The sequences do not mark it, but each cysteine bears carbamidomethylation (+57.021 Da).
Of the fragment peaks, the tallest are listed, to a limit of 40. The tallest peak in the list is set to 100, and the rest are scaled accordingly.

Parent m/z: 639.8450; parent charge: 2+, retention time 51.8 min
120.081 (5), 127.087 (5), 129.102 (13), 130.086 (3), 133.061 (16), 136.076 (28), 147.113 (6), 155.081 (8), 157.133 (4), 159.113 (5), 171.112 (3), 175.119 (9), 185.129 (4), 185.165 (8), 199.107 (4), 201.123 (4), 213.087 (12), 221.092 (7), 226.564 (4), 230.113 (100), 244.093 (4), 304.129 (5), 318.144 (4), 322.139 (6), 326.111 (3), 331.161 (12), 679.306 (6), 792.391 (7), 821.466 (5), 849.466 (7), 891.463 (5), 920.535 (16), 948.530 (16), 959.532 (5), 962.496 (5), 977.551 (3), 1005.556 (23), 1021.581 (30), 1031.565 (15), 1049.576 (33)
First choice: YGVYRPIVTPN - 0.99
Calculated monoisotopic mass: 1277.6768 Da
Mass error: -1.1 ppm
Matched intensity: 68%
Species: Fervidobacterium pennivorans
Order not fixed by the main ion series: Y1-G2, Y4-I7
Assignments: 133.061: y1 | 136.076: Imm-Y | 171.112: TP-CO internal | 199.107: TP internal | 201.123: VT internal | 213.087: y2-NH3 | 221.092: b2 | 230.113: y2 | 331.161: y3 | 821.466: a7 | 849.466: b7 | 920.535: a8 | 948.530: b8 | 959.532: y8 | 1021.581: a9 | 1031.565: b9-H2O | 1049.576: b9

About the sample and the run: Taxon: Fervidobacterium pennivorans DSM 9078. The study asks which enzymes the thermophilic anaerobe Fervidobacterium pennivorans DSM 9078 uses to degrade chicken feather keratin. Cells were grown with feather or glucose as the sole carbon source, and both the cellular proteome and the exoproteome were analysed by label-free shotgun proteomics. Conditions of this sample: strain: DSM 9078; genome: CP003260. Digestion: trypsin. Data were collected on Orbitrap Exploris 480.